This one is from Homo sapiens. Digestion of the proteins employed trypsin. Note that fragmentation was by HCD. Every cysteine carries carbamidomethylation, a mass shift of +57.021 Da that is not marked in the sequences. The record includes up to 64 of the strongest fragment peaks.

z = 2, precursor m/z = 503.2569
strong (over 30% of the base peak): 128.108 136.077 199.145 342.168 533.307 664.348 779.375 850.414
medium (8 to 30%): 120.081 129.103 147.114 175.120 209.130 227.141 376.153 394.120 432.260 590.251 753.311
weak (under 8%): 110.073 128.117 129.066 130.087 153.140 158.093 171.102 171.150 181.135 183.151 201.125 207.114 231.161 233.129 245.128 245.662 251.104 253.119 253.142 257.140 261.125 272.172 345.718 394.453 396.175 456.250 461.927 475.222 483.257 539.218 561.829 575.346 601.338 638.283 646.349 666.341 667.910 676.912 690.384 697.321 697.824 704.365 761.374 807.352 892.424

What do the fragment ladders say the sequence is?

The neutral mass calculated from the precursor m/z 503.2569 and charge 2+ is 1004.499 Da.

y ions read from the C-terminal end; the starting point is water plus a proton (19.018):
y1 175.120: +156.102 = R
y? 432.260: +257.140 = perhaps E + K, or R + T (order unknown)
y? 533.307: +101.047 = T
y? 664.348: +131.041 = M
y? 779.375: +115.027 = D
y? 850.414: +71.039 = A
The gap from the last y ion to the whole peptide (MH+) is 155.09, which corresponds to L/I with the terminal +42.01

b ladder, starting at 1.007 for a proton, read from the N-terminus:
b? 227.141: +226.134 = a gap that this step does not resolve
b? 342.168: +115.027 = D

What the steps support is (ac)-LADMT(257.140 Da)R; they leave the rest open. Each L may be isoleucine.

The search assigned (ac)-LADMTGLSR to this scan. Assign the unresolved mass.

GLS accounts for the 257.140 gap (calc. 257.138).
The peptide's calculated mass is 1004.496 Da.

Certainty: 99%
Peak assignments:
| m/z | ion |
|---|---|
| 128.108 | a1 |
| 158.093 | y1-NH3 |
| 175.120 | y1 |
| 199.145 | a2 |
| 201.125 | int LS |
| 209.130 | b2-H2O |
| 227.141 | b2 |
| 245.128 | y2-NH3 |
| 342.168 | b3 |
| 432.260 | y4 |
| 533.307 | y5 |
| 664.348 | y6 |
| 779.375 | y7 |
| 850.414 | y8 |